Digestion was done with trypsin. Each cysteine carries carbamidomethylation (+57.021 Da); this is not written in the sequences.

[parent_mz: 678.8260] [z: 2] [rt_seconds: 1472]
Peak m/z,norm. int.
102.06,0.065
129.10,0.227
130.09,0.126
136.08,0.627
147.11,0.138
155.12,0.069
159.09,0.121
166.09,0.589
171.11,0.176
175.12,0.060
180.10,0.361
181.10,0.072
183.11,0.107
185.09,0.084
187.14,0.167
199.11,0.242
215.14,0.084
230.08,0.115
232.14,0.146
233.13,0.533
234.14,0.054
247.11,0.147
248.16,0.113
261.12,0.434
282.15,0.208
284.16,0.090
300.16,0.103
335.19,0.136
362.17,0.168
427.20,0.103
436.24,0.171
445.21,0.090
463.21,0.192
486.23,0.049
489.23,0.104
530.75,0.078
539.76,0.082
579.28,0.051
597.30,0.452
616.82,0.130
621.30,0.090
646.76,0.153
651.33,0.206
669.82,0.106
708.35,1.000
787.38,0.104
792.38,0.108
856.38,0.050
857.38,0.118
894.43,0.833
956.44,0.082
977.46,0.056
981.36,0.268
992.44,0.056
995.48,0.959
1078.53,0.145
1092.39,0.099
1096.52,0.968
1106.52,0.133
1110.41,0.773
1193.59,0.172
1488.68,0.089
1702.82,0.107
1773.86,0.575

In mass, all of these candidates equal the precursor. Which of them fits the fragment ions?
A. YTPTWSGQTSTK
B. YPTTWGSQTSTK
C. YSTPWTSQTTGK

B fits best. Series b and y, matched ions: 11 for A, 14 for B and 3 for C.

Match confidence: very strong
Marked peaks: 708.35 -> y(7), 1096.52 -> y(10), 995.48 -> y(9), 894.43 -> y(8), 136.08 -> Y immonium, 233.13 -> a(2), 597.30 -> y(11)++, 261.12 -> b(2), 199.11 -> internal PT, 129.10 -> y(1)-H2O, 282.15 -> internal PTT-H2O, 651.33 -> y(6), 463.21 -> b(4), 171.11 -> internal PT-CO, 1193.59 -> y(11), 436.24 -> y(4), 362.17 -> b(3), 1078.53 -> y(10)-H2O, 147.11 -> y(1), 335.19 -> y(3), 130.09 -> y(1)-NH3, 159.09 -> W immonium, 248.16 -> y(2), 669.82 -> precursor-H2O++, 489.23 -> y(9)-H2O++, 300.16 -> internal PTT, 445.21 -> b(4)-H2O, 539.76 -> y(10)-H2O++, 181.10 -> internal PT-H2O, 977.46 -> y(9)-H2O, 486.23 -> internal PTTW